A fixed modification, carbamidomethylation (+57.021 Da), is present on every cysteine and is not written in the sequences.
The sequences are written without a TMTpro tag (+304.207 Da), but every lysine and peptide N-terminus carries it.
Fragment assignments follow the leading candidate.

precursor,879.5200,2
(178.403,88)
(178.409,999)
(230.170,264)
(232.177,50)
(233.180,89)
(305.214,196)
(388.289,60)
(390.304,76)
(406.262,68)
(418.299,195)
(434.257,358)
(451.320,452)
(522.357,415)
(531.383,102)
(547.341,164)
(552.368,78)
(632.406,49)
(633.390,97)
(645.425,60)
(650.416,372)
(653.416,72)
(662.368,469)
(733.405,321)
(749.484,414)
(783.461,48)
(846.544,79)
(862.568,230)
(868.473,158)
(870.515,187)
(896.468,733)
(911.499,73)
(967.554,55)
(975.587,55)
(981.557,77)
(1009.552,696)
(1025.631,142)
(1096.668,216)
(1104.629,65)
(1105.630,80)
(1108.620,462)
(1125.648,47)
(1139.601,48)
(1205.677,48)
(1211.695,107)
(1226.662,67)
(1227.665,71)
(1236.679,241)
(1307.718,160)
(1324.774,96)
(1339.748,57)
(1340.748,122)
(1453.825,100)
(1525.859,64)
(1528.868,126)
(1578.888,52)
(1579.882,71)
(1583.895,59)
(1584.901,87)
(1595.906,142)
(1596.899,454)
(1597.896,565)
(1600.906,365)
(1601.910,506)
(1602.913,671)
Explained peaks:
- b(5), 896.468
- b(6), 1009.552
- b(3), 662.368
- b(7), 1108.620
- y(1), 451.320
- y(2), 522.357
- y(4), 749.484
- y(3), 650.416
- b(1), 434.257
- b(4), 733.405
- b(8), 1236.679
- y(5), 862.568
- y(7), 1096.668
- whole tag, 305.214
- p-H2O 2+, 870.515
- b(2), 547.341
- b(9), 1307.718
- a(5), 868.473
- y(6), 1025.631
- y(8), 1211.695
- y(3)-NH3, 633.390
- y(9), 1324.774
- a(6), 981.557
- a(1), 406.262
- y(3)-H2O, 632.406
Shortlist:
#1 EIDAYIVQAK: confident, 99%
PTMs: only the fixed ones | Error: +1.9 ppm | Intensity explained: 52% | Cleavages seen: 9 of 9 | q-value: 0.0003 | Organism: Homo sapiens | Precursor neutral mass: 1757.025 Da | Order not shown by the fragments: none

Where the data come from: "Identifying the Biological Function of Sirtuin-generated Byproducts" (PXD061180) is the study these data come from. Origin (species): Homo sapiens. Sample details: strain: HCT116; material: cell lysate; extract: soluble fraction after 48-58 °C heat gradient; multiplexed treatments: water control, O-acetyl-ADP-ribose, ADP-ribose, nicotinamide, NAD, AMP (1 mM each). The protease here was trypsin. The peptide ions were fragmented by HCD; the mass spectrometer was Orbitrap Fusion Lumos.